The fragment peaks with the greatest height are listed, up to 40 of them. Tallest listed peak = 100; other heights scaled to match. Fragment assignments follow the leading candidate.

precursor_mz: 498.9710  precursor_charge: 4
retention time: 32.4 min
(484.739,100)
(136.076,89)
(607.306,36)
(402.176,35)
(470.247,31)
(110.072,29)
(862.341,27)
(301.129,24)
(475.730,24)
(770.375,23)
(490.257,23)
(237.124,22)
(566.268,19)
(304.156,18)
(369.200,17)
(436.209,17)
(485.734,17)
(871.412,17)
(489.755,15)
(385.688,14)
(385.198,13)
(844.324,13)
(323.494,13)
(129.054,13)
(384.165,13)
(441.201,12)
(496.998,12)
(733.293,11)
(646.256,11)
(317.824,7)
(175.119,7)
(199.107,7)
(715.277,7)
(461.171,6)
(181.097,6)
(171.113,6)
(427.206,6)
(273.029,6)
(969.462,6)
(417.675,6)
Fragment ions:
  110.07 imm. H
  136.08 imm. Y
  171.11 int. PT-28
  175.12 y1
  181.10 int. PT-18
  199.11 int. PT
  237.12 a2
  301.13 int. YH
  304.16 y5^2
  323.49 y8^3
  369.20 y3
  384.17 b3-18
  385.69 y6^2
  402.18 b3
  427.21 y7-18^2
  436.21 y7^2
  461.17 int. PM(ox)SE
  470.25 y4
  475.73 y8-18^2
  484.74 y8^2
  566.27 y9^2
  607.31 y5
  646.26 b5
  715.28 b6-18
  733.29 b6
  770.38 y6
  844.32 b7-18
  862.34 b7
  871.41 y7
Suggested sequence: TYHPM(ox)SEYPTYHTHGR
ID confidence: confident, 99%
Mods: oxidation on M5
Elemental formula: C88H121N25O27S
Calculated monoisotopic mass: 1991.8584 Da
Error: -1.8 ppm
Share of listed intensity explained: 83%
Cleavages seen: 11 of 15
Precursor neutral mass: 1991.855 Da
Order not fixed by the main ion series: T1-H3, P4-M5, H14-G15

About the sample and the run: The sample material stems from Homo sapiens. Frag. method: HCD.